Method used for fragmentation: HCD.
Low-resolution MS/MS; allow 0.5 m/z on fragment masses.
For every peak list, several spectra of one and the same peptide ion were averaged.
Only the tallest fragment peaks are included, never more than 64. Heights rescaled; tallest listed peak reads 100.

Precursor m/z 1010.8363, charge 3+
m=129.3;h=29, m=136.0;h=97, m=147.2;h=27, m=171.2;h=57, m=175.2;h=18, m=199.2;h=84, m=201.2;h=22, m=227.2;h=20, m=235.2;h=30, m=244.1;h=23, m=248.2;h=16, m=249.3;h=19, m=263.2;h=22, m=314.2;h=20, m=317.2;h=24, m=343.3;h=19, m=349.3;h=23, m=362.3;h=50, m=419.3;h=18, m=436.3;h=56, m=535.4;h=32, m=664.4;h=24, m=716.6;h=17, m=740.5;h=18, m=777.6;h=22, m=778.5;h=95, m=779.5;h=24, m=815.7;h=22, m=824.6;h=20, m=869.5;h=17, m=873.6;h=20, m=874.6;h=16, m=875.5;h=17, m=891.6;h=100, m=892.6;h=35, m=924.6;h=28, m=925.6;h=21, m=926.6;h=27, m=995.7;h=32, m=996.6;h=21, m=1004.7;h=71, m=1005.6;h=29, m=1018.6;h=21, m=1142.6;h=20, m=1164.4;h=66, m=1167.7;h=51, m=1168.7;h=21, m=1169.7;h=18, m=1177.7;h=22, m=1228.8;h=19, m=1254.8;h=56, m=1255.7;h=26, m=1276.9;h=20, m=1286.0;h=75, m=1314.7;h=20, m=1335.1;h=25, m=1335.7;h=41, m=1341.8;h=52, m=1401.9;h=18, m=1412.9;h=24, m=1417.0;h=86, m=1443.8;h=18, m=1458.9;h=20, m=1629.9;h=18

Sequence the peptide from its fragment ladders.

Precursor m/z = 1010.8363, charge = 3+, neutral mass = 3029.487 Da.

y series, read from the C-terminus, beginning at water plus a proton (19.018):
y1 147.2: +128.2 = K/Q
y2 248.2: +101.0 = T
y3 349.3: +101.1 = T
y4 436.3: +87.0 = S
y5 535.4: +99.1 = V
y6 664.4: +129.0 = E
y7 778.5: +114.1 = N
y8 891.6: +113.1 = L/I
y9 1004.7: +113.1 = L/I
y10 1167.7: +163.0 = Y
y11 1254.8: +87.1 = S
y12 1401.9: +147.1 = F
y13 1458.9: +57.0 = G
Difference between MH+ and the last y ion: 1571.6 = a stretch that the mass alone does not identify

Series: b; read from: N-terminus; start: a proton (1.007):
b2 199.2: +198.2 = a gap, perhaps P + T, or V + V
b3 362.3: +163.1 = Y
b? 1314.7: +952.4 = a stretch that the mass alone does not identify
b? 1443.8: +129.1 = E
b? 1629.9: +186.1 = a gap, perhaps W, or A + D, or E + G, or S + V

From b 1443.8, y 1458.9 and the neutral mass: 128.8 = E

What the steps support is <gap 198.2>Y<gap 952.4>EEGFSYLLNEVSTT(K/Q); they leave the rest open. Each L may be isoleucine.

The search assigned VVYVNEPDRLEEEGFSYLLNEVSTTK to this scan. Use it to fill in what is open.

- VV: calculated 198.137, observed 198.2
- VNEPDRLE: calculated 952.461, observed 952.4
Whole peptide: calculated 3029.487 Da, measured 3029.487.

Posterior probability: 99%
Ions assigned:
136.0 immonium Y
147.2 y1
171.2 a2
175.2 y3²⁺
199.2 b2
248.2 y2
349.3 y3
362.3 b3
419.3 y4-NH3
436.3 y4
535.4 y5
664.4 y6
778.5 y7
779.5 y7 iso1
815.7 b14²⁺
873.6 y8-H2O
891.6 y8
892.6 y8 iso1
1004.7 y9
1005.6 y9 iso1
1164.4 y20²⁺
1167.7 y10
1228.8 y21²⁺
1254.8 y11
1255.7 y11 iso1
1276.9 y22-H2O²⁺
1286.0 y22²⁺
1314.7 b11
1335.1 y23²⁺
1341.8 b23²⁺
1401.9 y12
1417.0 y24²⁺
1443.8 b12
1458.9 y13
1629.9 b14